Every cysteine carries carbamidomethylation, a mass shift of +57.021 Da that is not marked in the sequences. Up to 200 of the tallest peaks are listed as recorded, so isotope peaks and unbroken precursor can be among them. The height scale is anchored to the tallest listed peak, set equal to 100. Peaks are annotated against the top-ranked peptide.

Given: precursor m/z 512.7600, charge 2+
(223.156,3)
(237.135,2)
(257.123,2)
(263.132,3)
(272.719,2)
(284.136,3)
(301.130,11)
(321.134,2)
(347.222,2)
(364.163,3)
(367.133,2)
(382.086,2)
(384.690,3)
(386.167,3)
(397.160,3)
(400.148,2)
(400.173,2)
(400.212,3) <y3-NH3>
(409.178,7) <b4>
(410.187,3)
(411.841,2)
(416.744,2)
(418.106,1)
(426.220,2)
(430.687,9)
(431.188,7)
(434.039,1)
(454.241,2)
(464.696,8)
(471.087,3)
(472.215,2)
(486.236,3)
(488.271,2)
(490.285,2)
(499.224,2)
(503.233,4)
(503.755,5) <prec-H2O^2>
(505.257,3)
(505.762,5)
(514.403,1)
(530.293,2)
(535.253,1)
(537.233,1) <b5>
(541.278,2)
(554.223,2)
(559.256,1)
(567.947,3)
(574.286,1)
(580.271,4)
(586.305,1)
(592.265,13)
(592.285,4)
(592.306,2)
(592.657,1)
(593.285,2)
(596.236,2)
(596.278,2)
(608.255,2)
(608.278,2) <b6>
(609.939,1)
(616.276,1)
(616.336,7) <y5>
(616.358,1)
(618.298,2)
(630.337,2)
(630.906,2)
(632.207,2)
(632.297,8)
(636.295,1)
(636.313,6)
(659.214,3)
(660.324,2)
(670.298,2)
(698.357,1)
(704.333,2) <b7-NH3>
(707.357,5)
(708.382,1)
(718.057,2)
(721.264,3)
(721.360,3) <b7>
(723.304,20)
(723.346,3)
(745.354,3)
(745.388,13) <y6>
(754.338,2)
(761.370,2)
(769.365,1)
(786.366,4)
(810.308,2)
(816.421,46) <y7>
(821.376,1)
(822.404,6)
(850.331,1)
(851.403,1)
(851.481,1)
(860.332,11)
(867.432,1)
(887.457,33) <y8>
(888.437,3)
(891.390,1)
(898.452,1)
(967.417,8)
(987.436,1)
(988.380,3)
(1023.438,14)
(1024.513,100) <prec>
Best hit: HAAEQAIER
Confidence in the match: near certain, 99%
Competing matches: n/a
PTMs: none | Molecular formula: C42H69N15O15 | Matched intensity: 44% | Backbone bonds with an ion: 7 of 8 | Organism: Caulobacter vibrioides | Precursor neutral mass: 1023.505 Da | Peptide ends: one end was not made by the enzyme | Stretches of unproven order: E8-R9

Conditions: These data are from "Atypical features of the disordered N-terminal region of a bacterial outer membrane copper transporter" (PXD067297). The sample derives from Caulobacter vibrioides NA1000. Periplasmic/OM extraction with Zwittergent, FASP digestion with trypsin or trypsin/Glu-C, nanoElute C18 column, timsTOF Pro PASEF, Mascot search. Conditions of this sample: strain: NA1000; medium: PYE. For digestion, trypsin was used. Data acquired on timsTOF Pro.